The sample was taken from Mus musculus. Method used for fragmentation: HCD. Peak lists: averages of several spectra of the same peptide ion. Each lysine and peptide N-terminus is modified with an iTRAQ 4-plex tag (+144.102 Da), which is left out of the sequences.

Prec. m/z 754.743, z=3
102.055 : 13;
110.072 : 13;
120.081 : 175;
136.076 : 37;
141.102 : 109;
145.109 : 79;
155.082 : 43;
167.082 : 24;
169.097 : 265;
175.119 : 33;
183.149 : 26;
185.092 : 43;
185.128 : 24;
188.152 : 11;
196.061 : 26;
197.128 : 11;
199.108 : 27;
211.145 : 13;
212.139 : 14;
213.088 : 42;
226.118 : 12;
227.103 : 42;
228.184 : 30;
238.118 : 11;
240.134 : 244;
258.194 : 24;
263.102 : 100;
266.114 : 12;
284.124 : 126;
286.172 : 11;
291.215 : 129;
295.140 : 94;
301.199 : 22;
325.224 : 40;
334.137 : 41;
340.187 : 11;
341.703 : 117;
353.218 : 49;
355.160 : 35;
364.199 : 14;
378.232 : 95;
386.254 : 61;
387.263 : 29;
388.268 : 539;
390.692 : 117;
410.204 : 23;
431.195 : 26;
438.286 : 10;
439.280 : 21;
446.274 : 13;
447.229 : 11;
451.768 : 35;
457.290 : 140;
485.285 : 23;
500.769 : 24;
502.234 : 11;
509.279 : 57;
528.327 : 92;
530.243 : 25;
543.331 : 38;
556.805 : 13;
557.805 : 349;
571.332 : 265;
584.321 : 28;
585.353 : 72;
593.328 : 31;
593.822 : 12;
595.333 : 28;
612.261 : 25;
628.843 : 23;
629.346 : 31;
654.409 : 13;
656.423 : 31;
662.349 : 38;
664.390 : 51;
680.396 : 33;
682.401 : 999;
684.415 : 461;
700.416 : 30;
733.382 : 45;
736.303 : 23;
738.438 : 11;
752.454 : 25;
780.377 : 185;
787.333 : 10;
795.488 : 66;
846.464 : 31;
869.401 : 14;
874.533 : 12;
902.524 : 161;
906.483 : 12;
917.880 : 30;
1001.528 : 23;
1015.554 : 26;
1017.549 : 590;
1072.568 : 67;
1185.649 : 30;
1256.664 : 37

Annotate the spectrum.
y1 291.215; y2 388.268; y6 780.377; y6^2+ 390.692; y7^2+ 447.229; b1 258.194; b2 386.254; b3 457.290; b4 571.332; b5 684.415; b7 902.524; b8 1017.549; b10 1185.649; b11 1256.664; y4-H3PO4 528.327; y5-H3PO4 585.353; y6-H3PO4 682.401; y6-H3PO4^2+ 341.703; y7-H3PO4 795.488; b3-H2O 439.280; b6-NH3 738.438; a4 543.331; a5 656.423; a7 874.533; internal PA-CO 141.102; internal PG 155.082; internal PA 169.097; internal LP-CO 183.149; internal DP-CO 185.092; internal LA 185.128; internal LP 211.145; internal DP 213.088; internal PGA 226.118; internal PAA 240.134; internal FD 263.102; internal DPA 284.124; internal AFD 334.137; internal PAAL 353.218; internal DPAA 355.160; internal AFDP 431.195; immonium F 120.081; tag ion 145.109; b2 isotope 387.263

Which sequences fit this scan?
LQANLAFDPAALLPGAS[+79.9663]PK
Est. probability: 0.99